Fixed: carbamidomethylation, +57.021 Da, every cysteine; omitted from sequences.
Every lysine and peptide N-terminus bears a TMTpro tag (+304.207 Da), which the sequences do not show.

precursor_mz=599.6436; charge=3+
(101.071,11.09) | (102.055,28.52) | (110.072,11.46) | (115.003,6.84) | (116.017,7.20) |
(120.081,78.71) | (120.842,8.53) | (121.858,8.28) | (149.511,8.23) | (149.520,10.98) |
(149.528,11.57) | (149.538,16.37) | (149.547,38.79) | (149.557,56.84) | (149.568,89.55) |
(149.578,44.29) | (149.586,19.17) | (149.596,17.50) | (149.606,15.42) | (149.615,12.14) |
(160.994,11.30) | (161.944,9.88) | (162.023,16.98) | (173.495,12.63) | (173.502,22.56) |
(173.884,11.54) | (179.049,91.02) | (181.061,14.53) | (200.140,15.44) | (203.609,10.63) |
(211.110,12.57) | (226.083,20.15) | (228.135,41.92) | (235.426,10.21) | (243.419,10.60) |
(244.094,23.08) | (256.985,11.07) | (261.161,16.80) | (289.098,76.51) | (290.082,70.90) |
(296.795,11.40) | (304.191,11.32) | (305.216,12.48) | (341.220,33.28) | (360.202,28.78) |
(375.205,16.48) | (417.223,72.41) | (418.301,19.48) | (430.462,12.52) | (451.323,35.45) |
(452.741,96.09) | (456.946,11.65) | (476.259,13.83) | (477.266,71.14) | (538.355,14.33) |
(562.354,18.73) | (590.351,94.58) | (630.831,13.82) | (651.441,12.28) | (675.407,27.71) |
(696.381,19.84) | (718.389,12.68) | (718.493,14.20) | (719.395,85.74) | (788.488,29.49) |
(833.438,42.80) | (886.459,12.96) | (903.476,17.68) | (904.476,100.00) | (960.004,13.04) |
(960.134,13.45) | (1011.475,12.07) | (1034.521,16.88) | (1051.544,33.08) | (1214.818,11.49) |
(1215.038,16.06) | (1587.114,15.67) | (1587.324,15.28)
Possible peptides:
#1 GDLENAFLNLVQC | 99%
Share of listed intensity explained: 42%
Bonds covered: 7 of 12
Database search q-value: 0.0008
Species: Mus musculus
Precursor neutral mass: 1795.909 Da
Cleavage: one end was not made by the enzyme
Residues the ladder does not order: G1-D2, L8-Q12
Fragment ions: 179.05 = y1 | 477.27 = b2 | 590.35 = b3 | 719.40 = b4 | 833.44 = b5 | 904.48 = b6 | 1051.54 = b7 | 289.10 = y2-H2O | 290.08 = y2-NH3 | 886.46 = b6-H2O | 1034.52 = b7-NH3 | 562.35 = a3 | 341.22 = int(LNL) | 375.21 = int(FLN) | 101.07 = imm. Q | 102.06 = imm. E | 120.08 = imm. F | 305.22 = cleaved tag

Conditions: The sample was obtained from Mus musculus. enzyme=trypsin. The fragmentation method was HCD, and the measurements were made on Orbitrap Fusion.